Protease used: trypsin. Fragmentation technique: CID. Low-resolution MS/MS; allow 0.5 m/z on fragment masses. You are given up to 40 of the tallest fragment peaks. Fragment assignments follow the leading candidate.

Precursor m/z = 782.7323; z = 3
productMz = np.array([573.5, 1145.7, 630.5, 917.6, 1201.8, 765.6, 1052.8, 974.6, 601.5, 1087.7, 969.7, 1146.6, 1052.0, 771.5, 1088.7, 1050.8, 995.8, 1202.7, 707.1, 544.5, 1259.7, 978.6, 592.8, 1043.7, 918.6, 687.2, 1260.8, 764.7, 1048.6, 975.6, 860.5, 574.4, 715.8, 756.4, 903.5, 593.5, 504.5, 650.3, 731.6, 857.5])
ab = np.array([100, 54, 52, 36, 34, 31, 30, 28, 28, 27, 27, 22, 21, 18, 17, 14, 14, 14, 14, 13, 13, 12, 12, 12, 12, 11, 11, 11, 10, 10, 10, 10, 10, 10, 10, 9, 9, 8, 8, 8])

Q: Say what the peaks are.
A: 573.5 y10++, 1145.7 y10+, 630.5 y11++, 917.6 y8+, 1201.8 b11+, 974.6 b9+, 601.5 b11++, 1087.7 b10+, 1146.6 y10+ isotope, 1088.7 b10+ isotope, 1050.8 y19++, 995.8 b18++, 1202.7 b11+ isotope, 544.5 b10++, 1259.7 y11+, 918.6 y8+ isotope, 687.2 y12++, 1260.8 y11+ isotope, 1048.6 y9+, 975.6 b9+ isotope, 860.5 y7+, 715.8 b13++, 903.5 b8+, 504.5 y4+, 650.3 b12++, 731.6 y6+

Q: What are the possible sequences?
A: FVQDKDGLAINPMGENIM[Oxidation]LPK, probability 0.99

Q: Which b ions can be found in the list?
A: b8, b9, b10, b11, b12, b13 and b18.

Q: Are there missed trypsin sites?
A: Count: 1. Location: after K5.